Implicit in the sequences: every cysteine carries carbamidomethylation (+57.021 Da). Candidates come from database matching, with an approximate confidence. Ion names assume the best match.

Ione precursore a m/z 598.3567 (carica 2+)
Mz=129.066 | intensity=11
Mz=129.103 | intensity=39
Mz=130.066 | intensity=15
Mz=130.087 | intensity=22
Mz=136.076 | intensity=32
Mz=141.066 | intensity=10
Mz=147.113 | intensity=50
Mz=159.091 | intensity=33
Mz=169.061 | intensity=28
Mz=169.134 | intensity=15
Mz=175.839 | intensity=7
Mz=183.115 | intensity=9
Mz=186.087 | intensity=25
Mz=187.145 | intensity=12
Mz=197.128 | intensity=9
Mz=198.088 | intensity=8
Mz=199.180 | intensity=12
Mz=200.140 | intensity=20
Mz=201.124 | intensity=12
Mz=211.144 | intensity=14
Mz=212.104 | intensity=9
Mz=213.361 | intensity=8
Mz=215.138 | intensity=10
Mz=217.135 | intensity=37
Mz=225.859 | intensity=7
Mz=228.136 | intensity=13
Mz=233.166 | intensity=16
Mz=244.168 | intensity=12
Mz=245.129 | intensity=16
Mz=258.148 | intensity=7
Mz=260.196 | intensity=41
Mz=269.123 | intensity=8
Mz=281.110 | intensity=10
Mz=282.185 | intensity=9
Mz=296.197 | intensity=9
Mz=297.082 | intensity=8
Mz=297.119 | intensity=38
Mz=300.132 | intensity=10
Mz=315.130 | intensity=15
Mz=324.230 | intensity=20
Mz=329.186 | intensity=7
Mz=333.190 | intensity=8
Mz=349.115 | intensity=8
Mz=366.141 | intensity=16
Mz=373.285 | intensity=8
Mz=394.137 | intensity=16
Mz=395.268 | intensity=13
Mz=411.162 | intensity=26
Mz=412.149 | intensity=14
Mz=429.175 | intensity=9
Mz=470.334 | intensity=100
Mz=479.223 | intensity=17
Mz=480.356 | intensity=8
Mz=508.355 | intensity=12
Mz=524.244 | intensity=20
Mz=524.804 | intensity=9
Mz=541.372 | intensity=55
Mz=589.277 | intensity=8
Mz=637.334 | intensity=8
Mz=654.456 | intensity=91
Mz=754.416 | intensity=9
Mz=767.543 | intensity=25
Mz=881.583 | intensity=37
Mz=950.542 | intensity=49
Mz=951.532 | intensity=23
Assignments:
147.11,y1 +K
260.20,y2 +L
373.29,y3 +L
470.33,y4 +P
541.37,y5 +A
654.46,y6 +L
767.54,y7 +I
881.58,y8 +N
315.13,b3 +EGQ
429.18,b4 +N
129.10,y1-H2O
130.09,y1-NH3
169.06,b2-H2O
297.12,b3-H2O
411.16,b4-H2O
412.15,b4-NH3
524.24,b5-H2O
637.33,b6-H2O
186.09,internal GQ
200.14,internal NI-CO
211.14,internal PL
228.14,internal NI
282.19,internal LAP
300.13,internal GQN
324.23,internal PLL
395.27,internal ILAP
Assignment: EGQNILAPLLK
How sure: 99%
Not ruled out: none close
Molecular formula: C54H94N14O16; Calculated monoisotopic mass: 1194.6972 Da; Intensity explained: 59%; Bonds covered: 8 of 10; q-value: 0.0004; Measured neutral mass: 1194.699 Da; Order not shown by the fragments: E1-Q3

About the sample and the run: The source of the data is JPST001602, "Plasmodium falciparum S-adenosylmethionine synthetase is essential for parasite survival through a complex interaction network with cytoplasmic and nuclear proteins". Experimental condition: organism: Plasmodium falciparum; strain: NF54; extract: streptavidin pull-down of biotinylated proteins; method: nanoLC-MS/MS Orbitrap Exploris 480 DDA positive mode. Proteins were subjected to digestion with trypsin. Spectra were acquired by HCD fragmentation.